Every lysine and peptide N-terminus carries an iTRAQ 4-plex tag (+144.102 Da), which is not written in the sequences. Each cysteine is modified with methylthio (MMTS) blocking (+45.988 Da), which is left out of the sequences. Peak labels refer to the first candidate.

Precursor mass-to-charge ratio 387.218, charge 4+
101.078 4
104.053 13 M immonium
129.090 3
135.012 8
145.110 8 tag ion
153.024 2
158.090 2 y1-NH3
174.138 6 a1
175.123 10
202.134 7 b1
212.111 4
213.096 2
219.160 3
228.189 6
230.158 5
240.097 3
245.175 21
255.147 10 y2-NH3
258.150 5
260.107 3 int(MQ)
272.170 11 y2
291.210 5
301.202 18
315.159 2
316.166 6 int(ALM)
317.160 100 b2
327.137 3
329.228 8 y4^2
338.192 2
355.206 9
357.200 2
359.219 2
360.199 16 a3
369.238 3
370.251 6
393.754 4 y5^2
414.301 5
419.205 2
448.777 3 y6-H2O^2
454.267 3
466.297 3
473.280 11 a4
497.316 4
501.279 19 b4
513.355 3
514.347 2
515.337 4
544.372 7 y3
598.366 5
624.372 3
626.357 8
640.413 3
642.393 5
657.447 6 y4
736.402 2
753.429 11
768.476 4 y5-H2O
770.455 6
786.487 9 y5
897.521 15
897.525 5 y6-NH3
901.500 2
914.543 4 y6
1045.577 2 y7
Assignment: GDALMQELKPR
Confidence in the match: 0.99
Formula: C61[13C]6H116N18[15N]2O19S; Monoisotopic mass: 1544.8588 Da; Explained intensity: 55%; Bonds covered: 8 of 10; Protein match: Uncharacterized protein (DN052_06940, A0A2W1K8J8); Position in protein: 103-113; Measured neutral mass: 1544.843 Da

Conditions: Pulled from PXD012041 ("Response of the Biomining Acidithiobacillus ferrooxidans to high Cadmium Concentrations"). Taxonomy: Acidithiobacillus ferrooxidans ATCC 53993. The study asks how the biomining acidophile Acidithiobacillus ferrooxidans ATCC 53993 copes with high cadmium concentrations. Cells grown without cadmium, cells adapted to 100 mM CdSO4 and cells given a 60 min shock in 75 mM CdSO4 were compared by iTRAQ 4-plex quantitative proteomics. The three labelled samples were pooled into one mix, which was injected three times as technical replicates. Sample conditions: strain: ATCC 53993; material: cells; itraq mix: control (114), adapted to 100 mM CdSO4 (115), 60 min shock in 75 mM CdSO4 (116). The protease used was trypsin. Measured on TripleTOF 5600.